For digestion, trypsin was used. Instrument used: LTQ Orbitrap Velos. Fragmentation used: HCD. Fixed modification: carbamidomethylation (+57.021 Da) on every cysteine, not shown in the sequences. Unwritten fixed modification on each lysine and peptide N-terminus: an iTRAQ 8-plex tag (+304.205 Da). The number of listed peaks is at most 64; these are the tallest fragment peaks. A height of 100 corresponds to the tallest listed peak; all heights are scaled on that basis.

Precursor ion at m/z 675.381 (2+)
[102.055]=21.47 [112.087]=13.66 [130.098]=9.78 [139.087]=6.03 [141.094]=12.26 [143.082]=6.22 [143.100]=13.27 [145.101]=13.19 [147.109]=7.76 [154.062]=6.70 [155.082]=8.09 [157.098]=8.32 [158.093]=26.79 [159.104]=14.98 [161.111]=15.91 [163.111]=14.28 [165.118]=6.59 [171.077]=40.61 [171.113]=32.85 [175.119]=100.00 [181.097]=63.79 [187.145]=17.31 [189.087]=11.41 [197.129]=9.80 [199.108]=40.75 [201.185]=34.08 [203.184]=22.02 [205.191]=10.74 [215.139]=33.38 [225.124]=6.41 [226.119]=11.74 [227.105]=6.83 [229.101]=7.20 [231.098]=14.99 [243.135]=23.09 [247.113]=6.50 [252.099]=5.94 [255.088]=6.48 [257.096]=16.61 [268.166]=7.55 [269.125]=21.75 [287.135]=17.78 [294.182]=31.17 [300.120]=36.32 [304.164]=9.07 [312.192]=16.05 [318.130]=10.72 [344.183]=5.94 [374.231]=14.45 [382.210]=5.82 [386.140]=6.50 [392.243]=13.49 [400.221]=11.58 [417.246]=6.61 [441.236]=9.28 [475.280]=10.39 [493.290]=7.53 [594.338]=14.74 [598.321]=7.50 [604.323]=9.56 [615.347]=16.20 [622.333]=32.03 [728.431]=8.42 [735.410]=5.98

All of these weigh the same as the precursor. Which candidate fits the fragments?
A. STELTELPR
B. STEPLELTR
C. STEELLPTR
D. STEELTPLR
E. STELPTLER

Answer: E, STELPTLER.

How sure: confident
Fragment annotation:
y1	175.119
y2	304.164
y3	417.246
y5	615.347
y6	728.431
b1	392.243
b2	493.290
b3	622.333
b4	735.410
y1-NH3	158.093
y2-NH3	287.135
y3-NH3	400.221
y5-NH3	598.321
b2-H2O	475.280
b3-H2O	604.323
a3	594.338
int LPT-H2O	294.182
int LPT	312.192
int TEL	344.183
int TELP	441.236
imm E	102.055
imm R-NH3	112.087